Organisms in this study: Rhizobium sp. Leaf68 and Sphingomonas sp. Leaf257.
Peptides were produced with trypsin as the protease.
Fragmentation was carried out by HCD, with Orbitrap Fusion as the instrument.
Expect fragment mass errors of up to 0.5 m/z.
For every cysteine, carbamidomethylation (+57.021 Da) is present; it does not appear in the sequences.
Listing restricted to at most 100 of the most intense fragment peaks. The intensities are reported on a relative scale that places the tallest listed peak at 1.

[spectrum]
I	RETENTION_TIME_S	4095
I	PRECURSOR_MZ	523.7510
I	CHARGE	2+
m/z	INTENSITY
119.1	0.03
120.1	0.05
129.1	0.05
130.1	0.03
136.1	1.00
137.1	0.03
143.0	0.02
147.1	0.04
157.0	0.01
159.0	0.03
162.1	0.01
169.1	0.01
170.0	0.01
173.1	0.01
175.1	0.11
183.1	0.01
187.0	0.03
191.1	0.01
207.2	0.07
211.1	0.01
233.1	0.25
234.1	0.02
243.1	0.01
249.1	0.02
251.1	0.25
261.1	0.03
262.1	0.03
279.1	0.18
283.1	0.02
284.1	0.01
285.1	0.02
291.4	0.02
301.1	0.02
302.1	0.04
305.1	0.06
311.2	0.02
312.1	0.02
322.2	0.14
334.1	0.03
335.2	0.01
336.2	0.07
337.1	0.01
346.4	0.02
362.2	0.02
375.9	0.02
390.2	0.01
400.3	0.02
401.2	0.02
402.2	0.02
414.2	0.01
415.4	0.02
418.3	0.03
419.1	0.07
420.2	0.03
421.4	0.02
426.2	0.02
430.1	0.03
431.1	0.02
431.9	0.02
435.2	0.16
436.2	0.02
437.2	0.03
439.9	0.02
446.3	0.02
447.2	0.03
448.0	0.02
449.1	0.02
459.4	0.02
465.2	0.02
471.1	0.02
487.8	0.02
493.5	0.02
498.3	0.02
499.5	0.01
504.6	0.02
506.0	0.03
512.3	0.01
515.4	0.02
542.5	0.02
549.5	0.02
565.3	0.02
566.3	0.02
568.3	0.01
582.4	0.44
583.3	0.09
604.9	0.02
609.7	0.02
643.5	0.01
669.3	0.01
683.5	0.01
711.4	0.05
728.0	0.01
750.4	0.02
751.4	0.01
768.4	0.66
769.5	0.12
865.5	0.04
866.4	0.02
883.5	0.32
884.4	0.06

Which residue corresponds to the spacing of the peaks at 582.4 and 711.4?
Spacing 129.0 -> glutamate (E), residue mass 129.0.

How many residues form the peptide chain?
The peptide is 8 residues long.

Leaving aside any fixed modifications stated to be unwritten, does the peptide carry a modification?
No reportable modification.

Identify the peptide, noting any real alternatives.
  YDGEFIFR | 99%

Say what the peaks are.
Imm-F at 120.1 | y1 at 175.1 | a2 at 251.1 | b2-H2O at 261.1 | b2 at 279.1 | y2-NH3 at 305.1 | y2 at 322.2 | b3 at 336.2 | y3-NH3 at 418.3 | y3 at 435.2 | y3 iso1 at 436.2 | a4 at 437.2 | b4-H2O at 447.2 | y4-NH3 at 565.3 | y4 at 582.4 | y4 iso1 at 583.3 | y5 at 711.4 | y6-H2O at 750.4 | y6 at 768.4 | y6 iso1 at 769.5 | y7-H2O at 865.5 | y7 at 883.5 | y7 iso1 at 884.4

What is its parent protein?
Large ribosomal subunit protein uL6 (rplF, A0A147ITQ4, Sphingomonas sanguinis), residues 164 to 171 (shared; other genes: 1).